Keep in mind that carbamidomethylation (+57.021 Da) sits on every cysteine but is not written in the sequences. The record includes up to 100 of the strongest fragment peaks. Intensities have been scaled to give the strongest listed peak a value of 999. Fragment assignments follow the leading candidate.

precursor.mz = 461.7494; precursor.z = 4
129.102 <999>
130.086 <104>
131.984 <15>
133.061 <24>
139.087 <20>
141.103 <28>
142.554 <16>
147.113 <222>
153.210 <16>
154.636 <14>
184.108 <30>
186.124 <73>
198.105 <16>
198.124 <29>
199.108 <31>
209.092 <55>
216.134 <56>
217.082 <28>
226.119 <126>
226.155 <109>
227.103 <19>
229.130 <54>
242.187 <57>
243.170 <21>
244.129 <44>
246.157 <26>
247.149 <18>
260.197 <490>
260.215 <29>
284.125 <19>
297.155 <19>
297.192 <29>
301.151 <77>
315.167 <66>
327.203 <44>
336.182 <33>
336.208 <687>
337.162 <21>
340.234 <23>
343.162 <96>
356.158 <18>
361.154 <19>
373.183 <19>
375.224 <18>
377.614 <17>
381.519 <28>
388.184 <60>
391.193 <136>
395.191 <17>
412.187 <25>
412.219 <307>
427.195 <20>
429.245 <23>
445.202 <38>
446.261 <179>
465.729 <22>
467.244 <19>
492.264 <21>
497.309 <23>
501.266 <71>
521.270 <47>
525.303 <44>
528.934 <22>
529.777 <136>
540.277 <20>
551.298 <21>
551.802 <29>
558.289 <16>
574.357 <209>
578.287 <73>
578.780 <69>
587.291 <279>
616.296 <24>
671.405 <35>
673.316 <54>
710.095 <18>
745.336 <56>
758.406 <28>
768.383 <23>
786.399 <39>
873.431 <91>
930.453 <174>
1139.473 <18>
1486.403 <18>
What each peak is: 147.113: y1 | 260.197: y2 | 375.224: y3 | 446.261: y4 | 574.357: y5 | 671.405: y6 | 336.208: y6++ | 244.129: b2 | 301.151: b3 | 429.245: b4 | 558.289: b5 | 673.316: b6 | 337.162: b6++ | 786.399: b7 | 873.431: b8 | 501.266: b9++ | 529.777: b10++ | 587.291: b11++ | 528.934: b15+++ | 129.102: y1-H2O | 130.086: y1-NH3 | 242.187: y2-H2O | 243.170: y2-NH3 | 327.203: y6-H2O++ | 226.119: b2-H2O | 227.103: b2-NH3 | 284.125: b3-NH3 | 412.219: b4-NH3 | 540.277: b5-H2O | 768.383: b7-H2O | 492.264: b9-H2O++ | 521.270: b10-NH3++ | 578.287: b11-H2O++ | 578.780: b11-NH3++ | 216.134: a2 | 758.406: a7 | 186.124: KG internal | 226.155: PK internal | 297.155: GKE-H2O internal | 297.192: PKA internal | 315.167: GKE internal | 388.184: SKGD internal | 525.303: PKADL internal
Suggested sequence: DKGKEDLSKGDPKADLK
Assignment confidence: very high
Alternative assignments: nothing close
Mods: none | Calculated monoisotopic mass: 1842.9687 Da | Error: -0.1 ppm | Source protein: Zinc finger protein 608-like isoform X1 (LOC113505134, A0A7E5WT87) | Position in protein: 664-680 | Protein's organism: Trichoplusia ni

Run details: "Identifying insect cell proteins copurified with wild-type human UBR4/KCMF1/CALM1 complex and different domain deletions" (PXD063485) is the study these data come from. Sampled organism(s): Trichoplusia ni. Sample conditions: strain: High Five cells; material: purified recombinant human UBR4/KCMF1/CALM1 complex with copurified insect proteins; extract: HisTrap affinity and size-exclusion purification. The proteins were cleaved with Asp-N. These are HCD spectra acquired on Orbitrap Exploris 480.